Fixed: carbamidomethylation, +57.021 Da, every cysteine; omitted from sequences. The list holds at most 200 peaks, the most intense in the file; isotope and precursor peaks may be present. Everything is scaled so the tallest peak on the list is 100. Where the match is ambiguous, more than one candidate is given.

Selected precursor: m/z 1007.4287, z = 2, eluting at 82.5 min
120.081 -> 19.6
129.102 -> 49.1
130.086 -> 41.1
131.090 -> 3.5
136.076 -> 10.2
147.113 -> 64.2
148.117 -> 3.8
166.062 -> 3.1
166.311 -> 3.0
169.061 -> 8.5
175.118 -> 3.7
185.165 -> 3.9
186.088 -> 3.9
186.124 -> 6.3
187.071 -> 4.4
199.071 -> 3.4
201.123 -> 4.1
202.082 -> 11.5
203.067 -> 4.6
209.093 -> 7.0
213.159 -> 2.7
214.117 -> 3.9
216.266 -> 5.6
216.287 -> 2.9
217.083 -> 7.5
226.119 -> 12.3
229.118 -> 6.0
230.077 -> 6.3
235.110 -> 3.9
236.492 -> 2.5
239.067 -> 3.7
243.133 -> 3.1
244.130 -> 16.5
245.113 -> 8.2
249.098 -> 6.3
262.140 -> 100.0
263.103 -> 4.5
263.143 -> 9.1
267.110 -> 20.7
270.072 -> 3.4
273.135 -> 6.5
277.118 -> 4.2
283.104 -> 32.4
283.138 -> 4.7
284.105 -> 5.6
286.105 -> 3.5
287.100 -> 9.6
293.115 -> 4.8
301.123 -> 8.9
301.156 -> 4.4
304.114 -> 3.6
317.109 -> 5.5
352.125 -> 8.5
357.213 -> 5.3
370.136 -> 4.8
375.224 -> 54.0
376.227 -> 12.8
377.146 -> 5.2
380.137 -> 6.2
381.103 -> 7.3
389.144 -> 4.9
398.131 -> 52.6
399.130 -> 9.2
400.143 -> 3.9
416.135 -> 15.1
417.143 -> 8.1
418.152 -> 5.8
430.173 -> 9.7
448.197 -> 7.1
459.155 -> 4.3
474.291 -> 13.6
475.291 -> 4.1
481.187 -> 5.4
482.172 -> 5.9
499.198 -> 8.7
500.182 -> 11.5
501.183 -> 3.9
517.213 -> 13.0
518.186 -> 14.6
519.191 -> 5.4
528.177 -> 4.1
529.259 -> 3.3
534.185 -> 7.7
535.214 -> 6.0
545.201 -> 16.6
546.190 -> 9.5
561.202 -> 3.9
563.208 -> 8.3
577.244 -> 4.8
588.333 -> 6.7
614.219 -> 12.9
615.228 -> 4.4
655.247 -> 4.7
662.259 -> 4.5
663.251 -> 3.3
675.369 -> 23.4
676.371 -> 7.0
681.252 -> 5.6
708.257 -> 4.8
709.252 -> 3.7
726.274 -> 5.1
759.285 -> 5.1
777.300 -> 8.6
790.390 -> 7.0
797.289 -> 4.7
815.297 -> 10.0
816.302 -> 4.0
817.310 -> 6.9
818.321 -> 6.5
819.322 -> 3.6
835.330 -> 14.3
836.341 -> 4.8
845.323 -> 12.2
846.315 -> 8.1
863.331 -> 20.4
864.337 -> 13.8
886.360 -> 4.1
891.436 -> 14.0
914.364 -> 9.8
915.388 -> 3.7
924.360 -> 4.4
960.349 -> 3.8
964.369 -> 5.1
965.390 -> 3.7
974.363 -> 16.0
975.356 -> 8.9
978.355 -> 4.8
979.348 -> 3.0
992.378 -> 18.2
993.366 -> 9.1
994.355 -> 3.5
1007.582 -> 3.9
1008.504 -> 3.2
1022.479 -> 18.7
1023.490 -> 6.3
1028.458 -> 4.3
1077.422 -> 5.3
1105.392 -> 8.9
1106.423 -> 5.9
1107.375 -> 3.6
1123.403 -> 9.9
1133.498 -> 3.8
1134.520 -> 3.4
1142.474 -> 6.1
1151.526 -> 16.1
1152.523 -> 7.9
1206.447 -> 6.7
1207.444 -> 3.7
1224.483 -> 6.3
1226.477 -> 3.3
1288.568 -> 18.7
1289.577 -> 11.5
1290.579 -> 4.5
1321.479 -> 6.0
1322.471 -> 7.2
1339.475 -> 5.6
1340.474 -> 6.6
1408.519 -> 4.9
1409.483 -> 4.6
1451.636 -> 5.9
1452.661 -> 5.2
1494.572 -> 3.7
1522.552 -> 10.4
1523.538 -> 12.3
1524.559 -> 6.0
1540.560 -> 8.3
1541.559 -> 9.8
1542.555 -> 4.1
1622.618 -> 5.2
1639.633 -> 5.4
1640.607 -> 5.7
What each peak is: 147.113 [y1 +K], 262.140 [y2 +D], 375.224 [y3 +L], 474.291 [y4 +V], 588.333 [y5 +N], 675.369 [y6 +S], 790.390 [y7 +D], 891.436 [y8 +T], 1022.479 [y9 +M], 1151.526 [y10 +E], 1288.568 [y11 +H], 1451.636 [y12 +Y], 187.071 [b2 +EG], 416.135 [b4 +ND], 563.208 [b5 +F], 726.274 [b6 +Y], 863.331 [b7 +H], 992.378 [b8 +E], 1123.403 [b9 +M], 1224.483 [b10 +T], 1339.475 [b11 +D], 1540.560 [b13 +SN], 1639.633 [b14 +V], 129.102 [y1-H2O], 130.086 [y1-NH3], 244.130 [y2-H2O], 245.113 [y2-NH3], 357.213 [y3-H2O], 1133.498 [y10-H2O], 169.061 [b2-H2O], 283.104 [b3-H2O], 398.131 [b4-H2O], 545.201 [b5-H2O], 546.190 [b5-NH3], 708.257 [b6-H2O], 845.323 [b7-H2O], 846.315 [b7-NH3], 974.363 [b8-H2O], 1105.392 [b9-H2O], 1206.447 [b10-H2O], 1321.479 [b11-H2O], 1322.471 [b11-NH3], 1408.519 [b12-H2O], 1409.483 [b12-NH3], 1522.552 [b13-H2O], 1523.538 [b13-NH3], 1622.618 [b14-NH3], 535.214 [a5], 835.330 [a7], 185.165 [internal VL-CO], 186.124 [internal NV-CO], 199.071 [internal TD-H2O], 201.123 [internal LD-CO], 202.082 [internal SN], 203.067 [internal DS], 213.159 [internal VL], 214.117 [internal NV], 217.083 [internal TD], 229.118 [internal LD], 230.077 [internal ND], 249.098 [internal HE-H2O], 263.103 [internal DF], 267.110 [internal HE], 286.105 [internal TDS-H2O], 287.100 [internal GND], 304.114 [internal TDS], 317.109 [internal DSN], 377.146 [internal NDF], 430.173 [internal YHE], 448.197 [internal FYH], 499.198 [internal HEMT], 577.244 [internal FYHE], 120.081 [immonium F], 136.076 [immonium Y], 131.090 [y1-NH3 13C], 148.117 [y1 13C], 263.143 [y2 13C], 284.105 [b3-H2O 13C], 376.227 [y3 13C], 475.291 [y4 13C], 676.371 [y6 13C], 864.337 [b7 13C], 1023.490 [y9 13C], 1152.523 [y10 13C], 1207.444 [b10-H2O 13C], 1289.577 [y11 13C], 1290.579 [y11 13C2], 1340.474 [b11 13C], 1541.559 [b13 13C], 1542.555 [b13 13C2]
Candidates, best first:
1. EGNDFYHEMTDSNVLDK: 0.99
Mods: none; Formula: C85H124N22O33S; Theoretical neutral mass: 2012.8422 Da; Precursor mass error: +0.3 ppm; Explained intensity: 71%; Backbone bonds with an ion: 14 of 16; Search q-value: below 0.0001; Taxon: Proteus mirabilis; Measured neutral mass: 2012.843 Da

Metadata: The study's record names Candida albicans and Proteus mirabilis HI4320. The sample: strain: HI4320; medium: KBM cell culture medium; treatment: none (unconditioned medium); time: 5 h. Peptides were generated by digestion with trypsin. Data acquired on Q Exactive HF.